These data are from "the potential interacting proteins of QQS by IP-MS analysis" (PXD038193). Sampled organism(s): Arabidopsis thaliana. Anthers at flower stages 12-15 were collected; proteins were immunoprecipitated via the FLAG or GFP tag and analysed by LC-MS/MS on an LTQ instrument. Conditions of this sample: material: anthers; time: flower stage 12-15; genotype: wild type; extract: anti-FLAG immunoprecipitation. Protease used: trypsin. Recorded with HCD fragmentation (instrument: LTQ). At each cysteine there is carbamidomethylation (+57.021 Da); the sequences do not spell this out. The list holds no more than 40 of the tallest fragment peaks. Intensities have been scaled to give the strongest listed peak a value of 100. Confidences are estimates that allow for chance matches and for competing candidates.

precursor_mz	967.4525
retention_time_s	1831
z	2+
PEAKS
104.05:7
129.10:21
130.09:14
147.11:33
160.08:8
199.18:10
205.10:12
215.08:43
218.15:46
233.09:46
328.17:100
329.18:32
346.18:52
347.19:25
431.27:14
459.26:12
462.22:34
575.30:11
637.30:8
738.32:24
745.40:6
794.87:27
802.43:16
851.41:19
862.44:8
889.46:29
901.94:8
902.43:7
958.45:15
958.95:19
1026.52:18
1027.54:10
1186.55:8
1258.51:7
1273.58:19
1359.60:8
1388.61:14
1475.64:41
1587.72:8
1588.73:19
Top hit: MTIISDSCHSGGLIDEAK [0.99]
Modified residues: only the fixed ones
Calculated mass: 1932.8921 Da
Intensity explained: 91%
Bond coverage: 16 of 17
Neutral mass: 1932.890 Da
Fragment assignments: y1 +K = 147.11, y2 +A = 218.15, y3 +E = 347.19, y4 +D = 462.22, y5 +I = 575.30, y7 +GL = 745.40, y8 +G = 802.43, y9 +S = 889.46, y10 +H = 1026.52, y11 +C = 1186.55, y12 +S = 1273.58, y12^2+ = 637.30, y13 +D = 1388.61, y14 +S = 1475.64, y14^2+ = 738.32, y15 +I = 1588.73, y15^2+ = 794.87, y16^2+ +I = 851.41, y17^2+ +T = 901.94, b2 +MT = 233.09, b3 +I = 346.18, b4 +I = 459.26, b13 = 1359.60, b15 +ID = 1587.72, y1-H2O = 129.10, y1-NH3 = 130.09, b2-H2O = 215.08, b3-H2O = 328.17, a2 = 205.10, a4 = 431.27, precursor-H2O^2+ = 958.45, precursor-NH3^2+ = 958.95, M immonium = 104.05